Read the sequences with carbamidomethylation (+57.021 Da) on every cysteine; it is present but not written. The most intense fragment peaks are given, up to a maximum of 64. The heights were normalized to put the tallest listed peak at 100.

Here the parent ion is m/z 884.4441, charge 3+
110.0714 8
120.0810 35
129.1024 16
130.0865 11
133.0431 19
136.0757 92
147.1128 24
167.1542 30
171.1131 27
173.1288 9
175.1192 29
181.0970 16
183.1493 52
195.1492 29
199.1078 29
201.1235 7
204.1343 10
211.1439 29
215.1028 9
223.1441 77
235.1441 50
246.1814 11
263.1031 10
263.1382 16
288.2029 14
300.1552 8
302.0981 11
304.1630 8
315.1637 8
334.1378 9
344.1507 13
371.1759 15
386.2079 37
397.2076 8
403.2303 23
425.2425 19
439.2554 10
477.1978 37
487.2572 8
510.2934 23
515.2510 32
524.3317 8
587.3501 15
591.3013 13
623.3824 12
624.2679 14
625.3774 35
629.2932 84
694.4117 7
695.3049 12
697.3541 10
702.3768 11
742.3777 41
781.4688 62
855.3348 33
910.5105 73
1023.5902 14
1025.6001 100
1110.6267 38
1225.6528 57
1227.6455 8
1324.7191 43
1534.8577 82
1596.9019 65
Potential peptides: {"VYPTYDFACPIVDSIEGVTHVLR": "high"}
PTMs: only the fixed ones
Chemical formula: C121H183N29O36S
Precursor error: +0.1 ppm
Bonds covered: 12 of 22
Measured neutral mass: 2650.310 Da
Order taken from the database: V1-Y2, P3-C9, P10-I11, G17-V18, H20-V21
Ion assignments: {"y1": 175.1192, "y2": 288.2029, "y4": 524.3317, "y5": 625.3774, "y7": 781.4688, "y8": 910.5105, "y9": 1023.5902, "y10": 1110.6267, "y11": 1225.6528, "y12": 1324.7191, "y14": 1534.8577, "b2": 263.1382, "a2": 235.1441, "int. IEG": 300.1552, "int. DFA": 334.1378, "int. CPI": 371.1759, "int. PIVD": 425.2425, "int. PTYD": 477.1978, "int. PTYDF": 624.2679, "int. PTYDFA": 695.3049, "Imm-H": 110.0714, "Imm-F": 120.0810, "Imm-C(cam)": 133.0431, "Imm-Y": 136.0757}

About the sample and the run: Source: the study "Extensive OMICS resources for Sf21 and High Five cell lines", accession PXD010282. The study's record names Spodoptera frugiperda and Trichoplusia ni. Experimental condition: strain: Sf21; material: cells; extract: tryptic peptides, high pH reversed-phase prefractionated; method: MaxQuant Andromeda peak list, HCD FTMS. Enzyme: trypsin. Charge deconvolution was applied to those fragments whose charge was readable.